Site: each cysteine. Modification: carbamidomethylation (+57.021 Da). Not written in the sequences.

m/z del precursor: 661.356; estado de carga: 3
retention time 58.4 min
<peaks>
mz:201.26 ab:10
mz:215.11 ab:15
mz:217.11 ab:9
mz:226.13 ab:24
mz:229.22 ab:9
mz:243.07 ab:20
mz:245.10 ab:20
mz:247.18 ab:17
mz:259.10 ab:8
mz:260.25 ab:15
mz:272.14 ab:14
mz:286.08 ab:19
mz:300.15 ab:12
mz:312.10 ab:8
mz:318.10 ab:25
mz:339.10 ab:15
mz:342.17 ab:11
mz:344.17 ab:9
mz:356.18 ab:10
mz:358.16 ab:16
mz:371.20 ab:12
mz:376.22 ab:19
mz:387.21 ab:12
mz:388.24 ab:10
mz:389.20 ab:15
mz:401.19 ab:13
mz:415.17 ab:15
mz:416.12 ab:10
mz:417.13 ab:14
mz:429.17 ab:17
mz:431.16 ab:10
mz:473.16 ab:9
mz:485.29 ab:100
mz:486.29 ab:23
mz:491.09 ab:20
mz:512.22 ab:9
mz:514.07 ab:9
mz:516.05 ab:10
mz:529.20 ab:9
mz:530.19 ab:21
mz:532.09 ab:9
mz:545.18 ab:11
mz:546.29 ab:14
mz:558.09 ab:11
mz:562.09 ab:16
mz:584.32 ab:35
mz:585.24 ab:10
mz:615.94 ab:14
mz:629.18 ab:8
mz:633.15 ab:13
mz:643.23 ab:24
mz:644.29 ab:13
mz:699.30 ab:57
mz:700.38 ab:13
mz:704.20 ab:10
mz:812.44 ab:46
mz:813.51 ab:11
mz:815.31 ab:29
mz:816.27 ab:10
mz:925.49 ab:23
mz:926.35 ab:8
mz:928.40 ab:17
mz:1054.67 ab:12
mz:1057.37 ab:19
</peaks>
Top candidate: WLEEEQIEILDVPQLK
Confidence: very strong, 99%
Other possibilities: none in contention
Calculated mass: 1981.0408 Da; Bonds covered: 11 of 15; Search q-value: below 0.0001; Source protein: N-acetylcysteine deacetylase (scmP, P54955); Location: 37-52; Precursor neutral mass: 1981.046 Da
Ion assignments:
mz,ion
485.29,y4
699.30,y6
812.44,y7
584.32,y5
815.31,b6
925.49,y8
486.29,y4+i
530.19,a4
243.07,y4^2 or y2-17
1057.37,b8
429.17,b3
928.40,b7
260.25,y2
272.14,a2
401.19,a3
700.38,y6+i
300.15,b2
1054.67,y9
371.20,y3-17
813.51,y7+i
585.24,y5+i
388.24,y3
816.27,b6+i
529.20,b8^2
926.35,y8+i

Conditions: The sample was prepared from Bacillus subtilis subsp. subtilis NCIB 3610 = ATCC 6051 = DSM 10. Experimental condition: strain: NCIB 3610; material: pellicle biofilm cells; time: 32 h. For digestion, trypsin was used. Dissociation method: HCD. Fragment tolerance: 0.5 m/z.